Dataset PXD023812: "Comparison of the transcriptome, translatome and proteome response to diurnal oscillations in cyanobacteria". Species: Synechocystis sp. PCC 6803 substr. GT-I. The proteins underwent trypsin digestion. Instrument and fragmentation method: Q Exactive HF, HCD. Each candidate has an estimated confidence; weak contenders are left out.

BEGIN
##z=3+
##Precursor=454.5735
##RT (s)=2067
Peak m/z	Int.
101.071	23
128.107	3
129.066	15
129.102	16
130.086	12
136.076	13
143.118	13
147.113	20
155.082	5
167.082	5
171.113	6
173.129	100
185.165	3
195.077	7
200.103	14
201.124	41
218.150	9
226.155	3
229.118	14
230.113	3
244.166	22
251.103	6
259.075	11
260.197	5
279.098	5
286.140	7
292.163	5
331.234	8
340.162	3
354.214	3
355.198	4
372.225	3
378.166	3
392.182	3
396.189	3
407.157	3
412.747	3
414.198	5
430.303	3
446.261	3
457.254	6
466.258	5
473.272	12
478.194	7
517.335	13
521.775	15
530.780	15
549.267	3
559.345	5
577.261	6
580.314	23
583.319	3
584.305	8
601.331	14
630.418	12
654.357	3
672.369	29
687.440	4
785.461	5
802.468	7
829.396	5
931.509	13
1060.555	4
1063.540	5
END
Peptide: GAAVDYLAQTQPK
Confidence: confident
Formula: C60H96N16O20 | Theoretical neutral mass: 1360.6987 Da | Error: -0.0 ppm | Bond coverage: 11 of 12 | Protein: Probable 2-phosphosulfolactate phosphatase (comB, P73849) | Position in protein: 127-139 | Species: Synechocystis sp.
Annotated peaks: 672.37 y6; 101.07 a2; 244.17 y2; 147.11 y1; 129.10 y1-H2O; 129.07 b2; 601.33 y5; 200.10 b3; 136.08 Y immonium; 130.09 y1-NH3; 473.27 y4; 584.31 y5-NH3; 286.14 internal AVD; 577.26 b6; 1063.54 y9; 292.16 y5-H2O^2+; 414.20 b5; 355.20 y3-NH3; 226.16 y2-H2O; 583.32 y5-H2O; 378.17 internal VDY; 549.27 a6; 654.36 y6-H2O; 392.18 internal DYL; 396.19 b5-H2O; 372.23 y3; 354.21 y3-H2O
Likely also present: SLVEEDKLDLAK [z=3] - 201.12 b2; 218.15 y2; 331.23 y3; 446.26 y4; 559.35 y5; 687.44 y6; 802.47 y7; 931.51 y8; 1060.56 y9